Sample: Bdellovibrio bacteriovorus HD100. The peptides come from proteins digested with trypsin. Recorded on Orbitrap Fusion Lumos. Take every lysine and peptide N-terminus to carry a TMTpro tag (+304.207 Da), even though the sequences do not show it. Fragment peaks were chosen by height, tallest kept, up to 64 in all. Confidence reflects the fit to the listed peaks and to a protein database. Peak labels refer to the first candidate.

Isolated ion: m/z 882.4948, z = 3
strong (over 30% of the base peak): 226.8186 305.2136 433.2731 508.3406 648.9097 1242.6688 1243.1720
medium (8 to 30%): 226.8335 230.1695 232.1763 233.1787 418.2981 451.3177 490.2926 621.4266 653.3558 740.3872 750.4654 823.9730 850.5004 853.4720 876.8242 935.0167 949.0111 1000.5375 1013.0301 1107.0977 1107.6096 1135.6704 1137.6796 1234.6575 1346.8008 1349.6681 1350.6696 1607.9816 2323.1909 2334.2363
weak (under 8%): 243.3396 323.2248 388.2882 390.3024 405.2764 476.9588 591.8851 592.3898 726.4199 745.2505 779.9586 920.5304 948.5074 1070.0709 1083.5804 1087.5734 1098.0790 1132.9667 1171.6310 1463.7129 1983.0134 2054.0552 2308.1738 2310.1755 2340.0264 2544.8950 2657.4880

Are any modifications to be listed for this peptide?
None.

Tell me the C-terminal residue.
K, that is, lysine.

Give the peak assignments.
tag ion 305.21
a1 405.28
b1 433.27
y1 451.32
b2 490.29
y2 508.34
y5^2+ 591.89
y5^2+ 13C 592.39
y3 621.43
y6^2+ 648.91
b3 653.36
b4 740.39
y4 750.47
y8^2+ 779.96
b5 853.47
prec-NH3^3+ 876.82
b11^2+ 948.51
b11^2+ 13C 949.01
b6 1000.54
b12^2+ 1013.03
y13-NH3^2+ 1070.07
b7 1087.57
b14^2+ 1098.08
y14^2+ 1107.10
b9 1349.67
b9 13C 1350.67
b10 1463.71

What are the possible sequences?
QGYSLFSFDNKEIGK (0.99)